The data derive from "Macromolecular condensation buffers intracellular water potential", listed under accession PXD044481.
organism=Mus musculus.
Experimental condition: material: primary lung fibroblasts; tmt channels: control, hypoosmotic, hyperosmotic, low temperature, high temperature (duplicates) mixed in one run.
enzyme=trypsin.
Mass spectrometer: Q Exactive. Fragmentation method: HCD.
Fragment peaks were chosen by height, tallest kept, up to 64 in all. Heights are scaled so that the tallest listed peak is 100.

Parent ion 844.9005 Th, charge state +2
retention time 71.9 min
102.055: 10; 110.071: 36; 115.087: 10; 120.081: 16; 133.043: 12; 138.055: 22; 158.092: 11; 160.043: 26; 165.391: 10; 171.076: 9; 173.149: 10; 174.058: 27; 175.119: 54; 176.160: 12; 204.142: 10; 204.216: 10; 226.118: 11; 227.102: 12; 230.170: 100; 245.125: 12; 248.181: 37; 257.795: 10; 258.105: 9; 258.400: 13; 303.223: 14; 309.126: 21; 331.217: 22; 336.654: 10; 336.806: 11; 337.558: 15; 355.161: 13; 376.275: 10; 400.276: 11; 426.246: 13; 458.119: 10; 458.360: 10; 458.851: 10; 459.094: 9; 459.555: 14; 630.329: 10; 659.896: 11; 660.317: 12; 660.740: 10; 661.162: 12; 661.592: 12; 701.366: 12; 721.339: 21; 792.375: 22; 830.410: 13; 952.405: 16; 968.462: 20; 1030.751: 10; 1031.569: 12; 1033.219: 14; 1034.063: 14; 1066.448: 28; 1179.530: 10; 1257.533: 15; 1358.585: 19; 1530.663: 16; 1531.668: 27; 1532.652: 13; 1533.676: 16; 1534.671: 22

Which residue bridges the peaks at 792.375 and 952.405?
The distance between the peaks is 160.030, which fits the residue mass of cysteine (C) with carbamidomethylation, 160.031.

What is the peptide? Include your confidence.
[+229.1629]-TTC[+57.0215]EAC[+57.0215]NITFSR
Probability: 99%

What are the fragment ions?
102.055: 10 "immonium E"; 110.071: 36 "unassigned"; 115.087: 10 "unassigned"; 120.081: 16 "immonium F"; 133.043: 12 "immonium C(cam)"; 138.055: 22 "unassigned"; 158.092: 11 "y1-NH3"; 160.043: 26 "unassigned"; 165.391: 10 "unassigned"; 171.076: 9 "unassigned"; 173.149: 10 "unassigned"; 174.058: 27 "unassigned"; 175.119: 54 "y1"; 176.160: 12 "unassigned"; 204.142: 10 "unassigned"; 204.216: 10 "unassigned"; 226.118: 11 "unassigned"; 227.102: 12 "unassigned"; 230.170: 100 "intact tag"; 245.125: 12 "y2-NH3"; 248.181: 37 "unassigned"; 257.795: 10 "unassigned"; 258.105: 9 "unassigned"; 258.400: 13 "unassigned"; 303.223: 14 "a1"; 309.126: 21 "unassigned"; 331.217: 22 "b1"; 336.654: 10 "unassigned"; 336.806: 11 "unassigned"; 337.558: 15 "unassigned"; 355.161: 13 "unassigned"; 376.275: 10 "unassigned"; 400.276: 11 "unassigned"; 426.246: 13 "unassigned"; 458.119: 10 "unassigned"; 458.360: 10 "unassigned"; 458.851: 10 "unassigned"; 459.094: 9 "unassigned"; 459.555: 14 "unassigned"; 630.329: 10 "unassigned"; 659.896: 11 "unassigned"; 660.317: 12 "unassigned"; 660.740: 10 "unassigned"; 661.162: 12 "unassigned"; 661.592: 12 "unassigned"; 701.366: 12 "unassigned"; 721.339: 21 "b4"; 792.375: 22 "b5"; 830.410: 13 "unassigned"; 952.405: 16 "b6"; 968.462: 20 "y8"; 1030.751: 10 "unassigned"; 1031.569: 12 "unassigned"; 1033.219: 14 "unassigned"; 1034.063: 14 "unassigned"; 1066.448: 28 "b7"; 1179.530: 10 "b8"; 1257.533: 15 "y10"; 1358.585: 19 "y11"; 1530.663: 16 "unassigned"; 1531.668: 27 "unassigned"; 1532.652: 13 "unassigned"; 1533.676: 16 "unassigned"; 1534.671: 22 "unassigned"

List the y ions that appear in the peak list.
y1, y8, y10 and y11.

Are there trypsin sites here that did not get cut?
Missed cleavages: none.